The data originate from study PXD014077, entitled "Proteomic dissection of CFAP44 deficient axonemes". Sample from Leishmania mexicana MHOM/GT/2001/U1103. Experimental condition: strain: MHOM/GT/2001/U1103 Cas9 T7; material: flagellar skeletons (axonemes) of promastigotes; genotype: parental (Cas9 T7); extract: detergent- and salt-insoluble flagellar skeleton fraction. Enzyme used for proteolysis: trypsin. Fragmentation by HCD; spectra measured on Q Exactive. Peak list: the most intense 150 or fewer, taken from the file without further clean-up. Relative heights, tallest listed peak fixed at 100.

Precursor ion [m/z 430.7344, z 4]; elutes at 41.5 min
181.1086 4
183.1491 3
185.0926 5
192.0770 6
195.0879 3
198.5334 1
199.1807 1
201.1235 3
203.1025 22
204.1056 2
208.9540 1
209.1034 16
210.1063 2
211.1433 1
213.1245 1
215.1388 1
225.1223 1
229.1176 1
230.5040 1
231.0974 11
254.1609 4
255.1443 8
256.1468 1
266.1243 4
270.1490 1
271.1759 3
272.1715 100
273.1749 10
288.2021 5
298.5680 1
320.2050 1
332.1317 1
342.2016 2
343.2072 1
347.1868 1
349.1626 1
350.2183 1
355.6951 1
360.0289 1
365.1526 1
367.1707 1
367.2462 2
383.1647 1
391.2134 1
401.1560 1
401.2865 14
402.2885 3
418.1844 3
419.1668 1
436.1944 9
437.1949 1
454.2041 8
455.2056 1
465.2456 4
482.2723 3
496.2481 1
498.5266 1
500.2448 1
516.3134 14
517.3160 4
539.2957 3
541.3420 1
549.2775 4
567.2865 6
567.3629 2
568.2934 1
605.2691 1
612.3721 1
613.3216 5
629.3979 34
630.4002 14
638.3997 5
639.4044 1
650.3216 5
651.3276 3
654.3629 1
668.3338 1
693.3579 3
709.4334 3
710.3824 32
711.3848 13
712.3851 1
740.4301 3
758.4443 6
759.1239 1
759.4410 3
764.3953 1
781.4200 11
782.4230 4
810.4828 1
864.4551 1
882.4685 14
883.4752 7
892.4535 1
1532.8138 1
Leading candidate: AHGTSLTAPLRDLDPR
Confidence in the match: very likely, 90%
Modifications: none
Formula: C73H122N24O24
Intensity explained: 51%
Backbone bonds with an ion: 7 of 15
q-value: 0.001
Source protein: EF-hand domain-containing protein (LMXM_11_0810, E9ANM5)
Observed mass: 1718.908 Da
Residues whose order the peaks leave open: A1-H2, A8-D14, P15-R16
Matched peaks: 181.11 (a2) | 183.15 (PL-CO internal) | 195.09 (HG internal) | 201.12 (SL internal) | 209.10 (b2) | 210.11 (b2 isotope) | 211.14 (PL internal) | 215.14 (LT internal) | 229.12 (DL internal) | 254.16 (y2-H2O) | 255.14 (y2-NH3) | 256.15 (y2-NH3 isotope) | 266.12 (b3) | 272.17 (y2) | 273.17 (y2 isotope) | 349.16 (b4-H2O) | 367.17 (b4) | 367.25 (PLR internal) | 383.16 (HGTS internal) | 436.19 (b5-H2O) | 437.19 (b5-H2O isotope) | 454.20 (b5) | 455.21 (b5 isotope) | 482.27 (y4-H2O) | 500.24 (RDLD internal) | 539.30 (a6) | 549.28 (b6-H2O) | 567.29 (b6) | 568.29 (b6 isotope) | 650.32 (b7-H2O) | 651.33 (b7-H2O isotope) | 668.33 (b7) | 710.38 (PLRDLD internal) | 711.38 (PLRDLD internal isotope) | 712.39 (PLRDLD internal 2nd isotope) | 764.40 (b15-H2O^2+)
Another precursor seems to contribute: TELDIIR, 2+, precursor 430.25. Ions: 231.10 (b2) | 288.20 (y2) | 401.29 (y3) | 516.31 (y4) | 629.40 (y5) | 758.44 (y6)